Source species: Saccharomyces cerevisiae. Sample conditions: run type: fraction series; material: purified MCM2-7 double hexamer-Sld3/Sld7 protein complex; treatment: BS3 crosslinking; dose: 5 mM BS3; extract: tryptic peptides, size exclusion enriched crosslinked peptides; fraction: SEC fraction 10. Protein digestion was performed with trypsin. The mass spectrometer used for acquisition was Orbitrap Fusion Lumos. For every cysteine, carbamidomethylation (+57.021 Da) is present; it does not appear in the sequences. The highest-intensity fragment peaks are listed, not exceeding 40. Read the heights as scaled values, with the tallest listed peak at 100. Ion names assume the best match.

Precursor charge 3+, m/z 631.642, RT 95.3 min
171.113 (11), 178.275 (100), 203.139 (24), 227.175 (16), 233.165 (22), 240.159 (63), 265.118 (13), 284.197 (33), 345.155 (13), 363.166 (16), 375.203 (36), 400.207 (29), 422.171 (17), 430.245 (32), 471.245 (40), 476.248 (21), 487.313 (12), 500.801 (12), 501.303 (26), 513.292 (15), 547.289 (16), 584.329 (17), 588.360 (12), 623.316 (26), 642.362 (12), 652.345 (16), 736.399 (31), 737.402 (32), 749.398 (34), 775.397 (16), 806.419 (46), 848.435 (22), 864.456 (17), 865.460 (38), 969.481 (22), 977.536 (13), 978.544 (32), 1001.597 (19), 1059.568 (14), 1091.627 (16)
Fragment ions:
- a2+, 265.12
- y6++, 375.20
- b3-H2O+, 422.17
- y3-H2O+, 430.25
- y5+, 652.35
- y6+, 749.40
- y7+, 806.42
- y8+, 969.48
Leading candidate: EYFLLEEYGPGFW[+15.9949]VK, 35%
Precursor neutral mass: 1891.904 Da